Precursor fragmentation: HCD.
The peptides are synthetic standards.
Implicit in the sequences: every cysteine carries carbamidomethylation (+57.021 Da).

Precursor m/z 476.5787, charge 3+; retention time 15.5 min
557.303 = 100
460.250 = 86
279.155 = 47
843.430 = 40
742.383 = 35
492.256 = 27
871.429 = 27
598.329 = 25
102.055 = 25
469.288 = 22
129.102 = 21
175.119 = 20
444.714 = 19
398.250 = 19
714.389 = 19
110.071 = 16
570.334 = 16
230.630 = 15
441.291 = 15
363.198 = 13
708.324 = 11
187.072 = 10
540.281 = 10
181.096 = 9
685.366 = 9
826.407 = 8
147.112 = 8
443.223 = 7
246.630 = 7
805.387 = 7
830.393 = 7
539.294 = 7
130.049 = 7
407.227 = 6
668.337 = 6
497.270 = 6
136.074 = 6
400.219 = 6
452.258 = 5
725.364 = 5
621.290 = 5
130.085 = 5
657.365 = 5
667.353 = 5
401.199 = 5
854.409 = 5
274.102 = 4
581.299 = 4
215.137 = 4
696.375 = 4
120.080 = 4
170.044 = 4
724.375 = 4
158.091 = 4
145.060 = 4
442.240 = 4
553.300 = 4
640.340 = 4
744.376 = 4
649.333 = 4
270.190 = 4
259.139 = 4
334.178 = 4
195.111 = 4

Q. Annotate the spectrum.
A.
y1 +R: 175.12
y3 +ST: 363.20
y4 +P: 460.25
y4++: 230.63
y5 +P: 557.30
y5++: 279.16
y8 +SGE: 830.39
b2 +RL: 270.19
b3 +Q: 398.25
b4 +A: 469.29
b5 +E: 598.33
b6 +S: 685.37
b7 +G: 742.38
b8 +E: 871.43
y1-NH3: 158.09
y2-NH3: 259.14
y4-H2O: 442.24
y4-NH3: 443.22
y5-H2O: 539.29
y5-NH3: 540.28
b4-NH3: 452.26
b5-NH3: 581.30
b6-H2O: 667.35
b6-NH3: 668.34
b6-H2O++: 334.18
b7-H2O: 724.38
a4: 441.29
a5: 570.33
a6: 657.37
a7: 714.39
a8: 843.43
internal SG: 145.06
internal GE: 187.07
internal PP: 195.11
internal ESG: 274.10
immonium E: 102.06

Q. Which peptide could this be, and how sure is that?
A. RLQAESGEPPSTR [99%]